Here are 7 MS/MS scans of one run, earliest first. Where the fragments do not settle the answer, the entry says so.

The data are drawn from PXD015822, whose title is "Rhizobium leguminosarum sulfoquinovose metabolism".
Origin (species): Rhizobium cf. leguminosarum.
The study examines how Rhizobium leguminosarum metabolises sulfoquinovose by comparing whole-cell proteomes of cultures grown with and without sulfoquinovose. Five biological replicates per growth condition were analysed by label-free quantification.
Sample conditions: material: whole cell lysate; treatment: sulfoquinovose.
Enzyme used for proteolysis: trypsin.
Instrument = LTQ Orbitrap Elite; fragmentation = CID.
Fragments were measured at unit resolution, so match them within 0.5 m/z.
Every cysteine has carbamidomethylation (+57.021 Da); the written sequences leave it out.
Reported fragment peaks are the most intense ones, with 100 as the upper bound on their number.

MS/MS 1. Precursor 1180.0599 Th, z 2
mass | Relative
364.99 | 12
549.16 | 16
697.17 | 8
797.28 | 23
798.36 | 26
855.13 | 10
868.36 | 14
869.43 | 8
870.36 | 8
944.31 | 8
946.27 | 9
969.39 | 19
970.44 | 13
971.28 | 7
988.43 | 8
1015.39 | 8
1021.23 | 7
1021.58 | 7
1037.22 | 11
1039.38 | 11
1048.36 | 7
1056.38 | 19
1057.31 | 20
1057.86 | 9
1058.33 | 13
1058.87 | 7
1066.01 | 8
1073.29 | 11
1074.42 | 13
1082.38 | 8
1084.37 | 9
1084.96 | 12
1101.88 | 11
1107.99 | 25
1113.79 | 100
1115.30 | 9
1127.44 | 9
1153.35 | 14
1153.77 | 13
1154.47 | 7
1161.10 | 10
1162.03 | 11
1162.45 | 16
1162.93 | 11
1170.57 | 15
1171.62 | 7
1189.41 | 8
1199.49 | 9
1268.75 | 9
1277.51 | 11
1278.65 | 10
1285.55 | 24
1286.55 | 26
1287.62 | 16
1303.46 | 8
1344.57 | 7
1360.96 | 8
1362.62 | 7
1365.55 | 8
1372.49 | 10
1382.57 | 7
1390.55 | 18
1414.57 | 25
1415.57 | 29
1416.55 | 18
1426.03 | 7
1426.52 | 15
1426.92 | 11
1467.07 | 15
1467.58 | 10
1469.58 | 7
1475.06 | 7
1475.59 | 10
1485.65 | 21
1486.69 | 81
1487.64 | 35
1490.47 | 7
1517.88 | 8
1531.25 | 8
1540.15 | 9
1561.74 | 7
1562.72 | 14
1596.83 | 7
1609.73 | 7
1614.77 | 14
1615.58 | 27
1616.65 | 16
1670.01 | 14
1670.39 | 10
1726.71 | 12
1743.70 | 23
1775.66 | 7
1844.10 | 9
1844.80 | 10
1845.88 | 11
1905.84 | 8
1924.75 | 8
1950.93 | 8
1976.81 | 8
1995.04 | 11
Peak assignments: y3 = 364.99; y5 = 549.16; y7 = 797.28; y8 = 868.36; y9 = 1015.39; y14 = 1486.69; y15 = 1615.58; y16 = 1743.70; y17 = 1844.80; y20^2 = 1066.01; b13 = 1344.57; y13-17 = 1372.49; y14-17 = 1469.58; y16-17 = 1726.71; b8-18 = 855.13; b18-18 = 1905.84; b19-18 = 1976.81; a10 = 1057.31; y8 13C = 869.43; y14 13C = 1487.64; y15 13C = 1616.65; y17 13C = 1845.88
Call: LDGQTTQEPDSGN(deam)M(ox)ATFLAFAK, probability 75%

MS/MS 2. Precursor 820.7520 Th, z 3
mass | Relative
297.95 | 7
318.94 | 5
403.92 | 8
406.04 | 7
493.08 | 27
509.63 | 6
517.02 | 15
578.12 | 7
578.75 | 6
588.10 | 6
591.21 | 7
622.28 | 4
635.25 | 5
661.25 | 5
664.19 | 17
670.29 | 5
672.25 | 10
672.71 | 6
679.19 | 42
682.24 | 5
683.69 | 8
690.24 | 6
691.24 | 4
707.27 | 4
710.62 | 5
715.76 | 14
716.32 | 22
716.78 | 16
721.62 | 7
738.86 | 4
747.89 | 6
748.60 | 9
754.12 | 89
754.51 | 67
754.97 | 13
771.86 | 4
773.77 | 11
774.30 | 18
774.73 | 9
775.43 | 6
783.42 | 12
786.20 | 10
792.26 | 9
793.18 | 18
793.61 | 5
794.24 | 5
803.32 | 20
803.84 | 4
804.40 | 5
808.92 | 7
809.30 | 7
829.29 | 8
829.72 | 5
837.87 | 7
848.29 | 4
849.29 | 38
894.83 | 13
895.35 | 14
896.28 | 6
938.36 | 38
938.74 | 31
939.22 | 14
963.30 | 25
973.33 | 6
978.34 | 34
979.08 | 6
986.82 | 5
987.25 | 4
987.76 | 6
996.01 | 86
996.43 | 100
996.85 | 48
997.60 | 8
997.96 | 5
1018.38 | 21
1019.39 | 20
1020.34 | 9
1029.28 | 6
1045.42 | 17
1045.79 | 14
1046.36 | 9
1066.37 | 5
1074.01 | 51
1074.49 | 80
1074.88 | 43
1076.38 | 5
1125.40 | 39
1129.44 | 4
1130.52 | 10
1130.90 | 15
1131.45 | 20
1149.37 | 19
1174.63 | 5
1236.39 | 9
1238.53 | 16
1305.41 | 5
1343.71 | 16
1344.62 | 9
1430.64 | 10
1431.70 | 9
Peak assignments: y10 = 1018.38; y14^2 = 774.30; y15^2 = 837.87; y16^2 = 895.35; y17^2 = 938.36; y18^2 = 996.43; y19^2 = 1045.42; y20^2 = 1074.49; y21^2 = 1130.90; y21^3 = 754.12; y22^3 = 783.42; b7 = 672.25; b8 = 786.20; y13^2 or y20^3 = 716.32
Call: LSIGVDSNQN(deam)YLHPGSVLTSMVK, probability 70%

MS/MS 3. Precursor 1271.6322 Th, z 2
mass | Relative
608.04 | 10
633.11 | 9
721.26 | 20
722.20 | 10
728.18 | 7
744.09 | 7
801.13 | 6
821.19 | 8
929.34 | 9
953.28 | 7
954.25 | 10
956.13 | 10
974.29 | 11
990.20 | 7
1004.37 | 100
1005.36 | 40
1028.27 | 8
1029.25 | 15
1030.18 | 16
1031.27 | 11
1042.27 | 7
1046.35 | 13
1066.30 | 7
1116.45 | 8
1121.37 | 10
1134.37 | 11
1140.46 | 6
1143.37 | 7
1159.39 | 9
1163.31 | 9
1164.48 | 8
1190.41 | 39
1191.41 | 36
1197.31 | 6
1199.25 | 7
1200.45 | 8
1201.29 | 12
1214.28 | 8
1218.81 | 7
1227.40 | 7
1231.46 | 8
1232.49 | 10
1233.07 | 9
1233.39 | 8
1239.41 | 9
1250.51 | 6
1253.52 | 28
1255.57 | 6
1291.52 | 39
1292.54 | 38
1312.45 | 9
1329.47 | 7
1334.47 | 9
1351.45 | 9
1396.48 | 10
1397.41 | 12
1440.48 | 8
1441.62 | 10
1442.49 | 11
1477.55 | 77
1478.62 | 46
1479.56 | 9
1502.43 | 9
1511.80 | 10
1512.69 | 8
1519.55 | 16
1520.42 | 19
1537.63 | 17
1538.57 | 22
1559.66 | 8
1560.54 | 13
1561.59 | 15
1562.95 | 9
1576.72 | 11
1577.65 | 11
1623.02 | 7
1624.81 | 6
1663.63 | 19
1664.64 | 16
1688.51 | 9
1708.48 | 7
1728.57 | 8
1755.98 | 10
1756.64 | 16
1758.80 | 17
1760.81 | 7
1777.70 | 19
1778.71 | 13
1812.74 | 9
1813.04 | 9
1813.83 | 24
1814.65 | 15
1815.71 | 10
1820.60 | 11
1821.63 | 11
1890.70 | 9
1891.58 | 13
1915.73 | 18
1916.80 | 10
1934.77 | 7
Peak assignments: y5 = 608.04; y6 = 721.26; y9 = 1004.37; y11 = 1190.41; y12 = 1291.52; y13 = 1477.55; y14 = 1576.72; y15 = 1663.63; y16 = 1777.70; y17 = 1890.70; b11 = 1250.51; b12 = 1351.45; b14 = 1537.63; b17 = 1820.60; y10-17 = 1116.45; y14-17 = 1559.66; y16-17 = 1760.81; b6-18 = 633.11; b10-18 = 1046.35; b11-18 = 1232.49; b12-17 = 1334.47; b14-18 = 1519.55; b18-18 = 1915.73; y6 13C = 722.20; y9 13C = 1005.36; y11 13C = 1191.41; y12 13C = 1292.54; y13 13C = 1478.62; y14 13C = 1577.65; y15 13C = 1664.64; y16 13C = 1778.71; b17 13C = 1821.63; y17 13C = 1891.58
Call: EYASSIINSVWTGEPSVIYGNVR selected as M+1, probability 90%; or EYASSIINSVWTGEPSVIYGN(deam)VR, probability 10%
A deamidated peptide is hard to tell from a heavier isotope of the unmodified one.
Calculated mass: 2540.2547 Da | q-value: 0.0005

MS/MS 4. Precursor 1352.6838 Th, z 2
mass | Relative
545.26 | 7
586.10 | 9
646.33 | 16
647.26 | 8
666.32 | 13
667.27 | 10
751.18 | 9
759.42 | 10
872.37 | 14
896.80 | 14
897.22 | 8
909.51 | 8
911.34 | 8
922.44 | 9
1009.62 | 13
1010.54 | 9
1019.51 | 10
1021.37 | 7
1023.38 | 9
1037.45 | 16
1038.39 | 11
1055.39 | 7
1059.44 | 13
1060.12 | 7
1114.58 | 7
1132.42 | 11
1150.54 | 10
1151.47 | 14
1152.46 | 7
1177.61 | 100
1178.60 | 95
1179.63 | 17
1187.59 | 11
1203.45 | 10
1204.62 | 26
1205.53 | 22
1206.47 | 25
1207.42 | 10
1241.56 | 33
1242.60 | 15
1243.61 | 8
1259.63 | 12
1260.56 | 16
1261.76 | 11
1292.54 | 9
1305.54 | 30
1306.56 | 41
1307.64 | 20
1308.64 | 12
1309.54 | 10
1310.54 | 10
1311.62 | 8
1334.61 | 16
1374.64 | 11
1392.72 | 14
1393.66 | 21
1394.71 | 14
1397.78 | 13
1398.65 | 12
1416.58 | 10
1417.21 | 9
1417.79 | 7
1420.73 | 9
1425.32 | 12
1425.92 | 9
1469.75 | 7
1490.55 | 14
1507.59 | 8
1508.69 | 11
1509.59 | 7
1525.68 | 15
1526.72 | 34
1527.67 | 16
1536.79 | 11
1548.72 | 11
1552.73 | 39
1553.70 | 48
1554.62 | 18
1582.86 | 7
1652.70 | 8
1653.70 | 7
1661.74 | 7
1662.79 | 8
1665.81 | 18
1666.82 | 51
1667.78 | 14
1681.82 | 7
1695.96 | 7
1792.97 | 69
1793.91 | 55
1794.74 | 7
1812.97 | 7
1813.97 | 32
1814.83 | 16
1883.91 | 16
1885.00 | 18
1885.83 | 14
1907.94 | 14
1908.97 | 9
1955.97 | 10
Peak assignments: y5 = 545.26; y6 = 646.33; y7 = 759.42; y8 = 922.44; y9 = 1009.62; y11 = 1177.61; y12 = 1305.54; y13 = 1392.72; y14 = 1552.73; y15 = 1665.81; y16 = 1812.97; y17 = 1883.91; b6 = 647.26; b10 = 1037.45; b11 = 1150.54; b14 = 1525.68; b9-18 = 872.37; b12-18 = 1292.54; b14-18 = 1507.59; b14-17 = 1508.69; b10-18 or y19-18^2 = 1019.51; y9 13C = 1010.54; b10 13C = 1038.39; b14-17 13C = 1509.59; y17 13C = 1885.00
Call: VEEFAATAAFLCSQPASYITGSLIR selected as M+2, probability 95%
Calculated mass: 2701.3422 Da | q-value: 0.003

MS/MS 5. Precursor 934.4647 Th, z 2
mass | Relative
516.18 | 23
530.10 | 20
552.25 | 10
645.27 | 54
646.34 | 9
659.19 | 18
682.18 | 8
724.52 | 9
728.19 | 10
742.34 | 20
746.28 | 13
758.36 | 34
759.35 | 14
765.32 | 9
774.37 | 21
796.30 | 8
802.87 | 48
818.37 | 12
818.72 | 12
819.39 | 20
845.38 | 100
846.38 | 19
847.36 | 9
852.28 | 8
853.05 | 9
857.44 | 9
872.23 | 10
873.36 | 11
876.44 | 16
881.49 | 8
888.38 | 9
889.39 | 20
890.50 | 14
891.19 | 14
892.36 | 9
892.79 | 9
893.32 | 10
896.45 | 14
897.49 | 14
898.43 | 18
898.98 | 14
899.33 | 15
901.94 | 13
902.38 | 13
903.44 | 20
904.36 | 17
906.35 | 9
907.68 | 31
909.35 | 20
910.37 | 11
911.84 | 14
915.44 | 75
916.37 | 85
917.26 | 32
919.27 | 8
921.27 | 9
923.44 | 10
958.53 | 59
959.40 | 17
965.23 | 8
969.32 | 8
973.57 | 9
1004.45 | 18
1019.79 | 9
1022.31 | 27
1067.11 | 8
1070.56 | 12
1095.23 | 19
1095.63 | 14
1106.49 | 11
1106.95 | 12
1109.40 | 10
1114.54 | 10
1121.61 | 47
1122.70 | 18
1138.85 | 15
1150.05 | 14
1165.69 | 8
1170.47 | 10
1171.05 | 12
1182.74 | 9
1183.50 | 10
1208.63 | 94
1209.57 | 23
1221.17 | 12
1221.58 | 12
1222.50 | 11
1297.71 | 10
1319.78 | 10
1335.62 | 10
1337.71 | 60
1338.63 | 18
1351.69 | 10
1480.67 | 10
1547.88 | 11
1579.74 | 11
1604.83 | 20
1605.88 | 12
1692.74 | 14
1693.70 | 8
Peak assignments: y4 = 516.18; y5 = 645.27; y6 = 758.36; y7 = 845.38; y8 = 958.53; y9 = 1121.61; y10 = 1208.63; y11 = 1337.71; y13 = 1547.88; y13^2 = 774.37; y14 = 1604.83; y14^2 = 802.87; y15^2 = 876.44; b5 = 530.10; b6 = 659.19; b7 = 746.28; b8 = 909.35; b9 = 1022.31; b10 = 1109.40; b13 = 1480.67; b14 = 1579.74; b15 = 1692.74; b7-18 = 728.19; b9-18 = 1004.45; y5 13C = 646.34; y6 13C = 759.35; y7 13C = 846.38; b8 13C = 910.37; y8 13C = 959.40; y9 13C = 1122.70; y10 13C = 1209.57; y11 13C = 1338.63; y14 13C = 1605.88; b15 13C = 1693.70
Call: DM(ox)GPIESYLSIEEVIR selected as M+1, probability 99%
Calculated mass: 1865.9081 Da | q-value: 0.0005

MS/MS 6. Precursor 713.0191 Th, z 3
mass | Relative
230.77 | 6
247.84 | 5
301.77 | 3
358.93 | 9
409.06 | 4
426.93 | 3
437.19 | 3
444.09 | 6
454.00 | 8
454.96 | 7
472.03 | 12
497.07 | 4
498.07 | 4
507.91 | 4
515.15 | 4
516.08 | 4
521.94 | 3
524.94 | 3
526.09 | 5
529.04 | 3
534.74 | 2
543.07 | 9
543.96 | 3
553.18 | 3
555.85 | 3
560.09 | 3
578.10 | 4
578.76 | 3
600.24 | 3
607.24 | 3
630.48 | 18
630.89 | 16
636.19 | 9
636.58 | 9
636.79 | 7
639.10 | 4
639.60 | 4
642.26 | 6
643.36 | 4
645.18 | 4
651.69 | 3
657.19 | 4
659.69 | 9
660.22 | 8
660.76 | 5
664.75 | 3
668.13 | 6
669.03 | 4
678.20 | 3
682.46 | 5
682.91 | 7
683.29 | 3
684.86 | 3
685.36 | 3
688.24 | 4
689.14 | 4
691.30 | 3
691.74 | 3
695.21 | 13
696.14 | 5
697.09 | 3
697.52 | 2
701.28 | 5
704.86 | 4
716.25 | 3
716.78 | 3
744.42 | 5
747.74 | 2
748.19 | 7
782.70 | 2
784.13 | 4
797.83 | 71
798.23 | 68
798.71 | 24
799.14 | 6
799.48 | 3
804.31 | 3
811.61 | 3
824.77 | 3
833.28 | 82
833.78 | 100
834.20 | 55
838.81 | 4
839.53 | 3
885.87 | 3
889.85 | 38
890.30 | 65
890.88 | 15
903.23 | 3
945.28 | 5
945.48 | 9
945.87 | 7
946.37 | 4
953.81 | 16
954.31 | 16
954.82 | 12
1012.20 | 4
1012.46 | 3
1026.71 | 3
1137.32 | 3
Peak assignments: y5 = 529.04; y6 = 642.26; y12^2 = 659.69; y14^2 = 797.83; y15^2 = 833.78; y16^2 = 890.30; y17^2 = 953.81; y17^3 = 636.58; b3 = 358.93; b4 = 472.03; b5 = 543.07; y7-18 = 695.21; y17-18^3 = 630.48; y17-17^2 or y17-18^2 = 945.48; b5 13C = 543.96; y7-18 13C = 696.14
Call: N(deam)DQLAYLYEELAALTGSHK, probability 60%; or NDQ(deam)LAYLYEELAALTGSHK, probability 30%
Localization is not certain.

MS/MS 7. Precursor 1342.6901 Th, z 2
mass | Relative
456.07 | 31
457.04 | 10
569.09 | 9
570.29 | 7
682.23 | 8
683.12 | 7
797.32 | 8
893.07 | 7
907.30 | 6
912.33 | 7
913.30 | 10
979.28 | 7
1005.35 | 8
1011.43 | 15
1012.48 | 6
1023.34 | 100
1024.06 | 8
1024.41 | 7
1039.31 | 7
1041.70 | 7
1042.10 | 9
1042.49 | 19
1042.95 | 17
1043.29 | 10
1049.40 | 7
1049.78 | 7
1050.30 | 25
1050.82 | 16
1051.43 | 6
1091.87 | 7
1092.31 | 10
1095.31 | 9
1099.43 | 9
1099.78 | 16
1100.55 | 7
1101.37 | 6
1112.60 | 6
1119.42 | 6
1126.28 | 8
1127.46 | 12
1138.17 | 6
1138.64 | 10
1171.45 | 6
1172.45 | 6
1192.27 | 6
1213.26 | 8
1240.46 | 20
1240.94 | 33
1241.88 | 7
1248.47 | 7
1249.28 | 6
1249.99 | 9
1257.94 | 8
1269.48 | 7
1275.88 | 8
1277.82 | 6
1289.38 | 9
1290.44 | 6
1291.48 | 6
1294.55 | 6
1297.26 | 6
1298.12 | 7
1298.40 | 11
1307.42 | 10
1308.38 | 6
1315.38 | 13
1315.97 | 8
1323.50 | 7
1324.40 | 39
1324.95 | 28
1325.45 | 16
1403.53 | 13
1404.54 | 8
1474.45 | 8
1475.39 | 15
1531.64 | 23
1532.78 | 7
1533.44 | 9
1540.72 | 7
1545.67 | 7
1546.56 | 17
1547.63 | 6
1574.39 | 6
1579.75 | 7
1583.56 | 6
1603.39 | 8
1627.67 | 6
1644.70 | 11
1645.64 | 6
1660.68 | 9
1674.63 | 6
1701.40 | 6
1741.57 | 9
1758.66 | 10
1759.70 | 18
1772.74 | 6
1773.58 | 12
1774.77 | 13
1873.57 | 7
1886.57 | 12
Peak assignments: y4 = 456.07; y5 = 569.09; y6 = 682.23; y7 = 797.32; y8 = 912.33; y9 = 1011.43; y11 = 1289.38; y12 = 1403.53; y14 = 1531.64; y15 = 1644.70; y16 = 1759.70; y19^2 = 1042.95; y20^2 = 1099.43; y15-17 = 1627.67; y4 13C = 457.04; y9 13C = 1012.48; y11 13C = 1290.44; y12 13C = 1404.54; y14 13C = 1532.78; y15 13C = 1645.64
Call: QGWLLPLDN(deam)LGANYDVDDLLPAIR selected as M+2, probability 65%; or Q(deam)GWLLPLDNLGANYDVDDLLPAIR selected as M+2, probability 10%; or QGWLLPLDNLGAN(deam)YDVDDLLPAIR selected as M+2, probability 10%